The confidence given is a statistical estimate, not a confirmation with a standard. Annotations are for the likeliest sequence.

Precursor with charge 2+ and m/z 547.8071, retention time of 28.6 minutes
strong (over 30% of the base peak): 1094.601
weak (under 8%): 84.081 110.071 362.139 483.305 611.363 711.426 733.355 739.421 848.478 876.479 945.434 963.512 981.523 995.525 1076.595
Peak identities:
- 1094.601: parent
- 739.421: b6
- 110.071: H immonium
- 963.512: b8
- 711.426: a6
- 876.479: b7
- 611.363: b5
- 483.305: b4
Possible identities: {"RLVNQQHSL": "fairly confident"}
Modifications: none
Monoisotopic mass: 1093.5992 Da
Error: +0.4 ppm
Explained intensity: 86%
Bonds covered: 5 of 8
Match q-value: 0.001
Order not shown by the fragments: R1-N4

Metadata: The sample derives from Homo sapiens. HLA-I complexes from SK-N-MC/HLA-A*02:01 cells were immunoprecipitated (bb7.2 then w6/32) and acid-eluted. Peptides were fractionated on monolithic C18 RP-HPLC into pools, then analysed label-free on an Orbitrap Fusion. The samples were not digested with a protease. Data acquired on Orbitrap Fusion.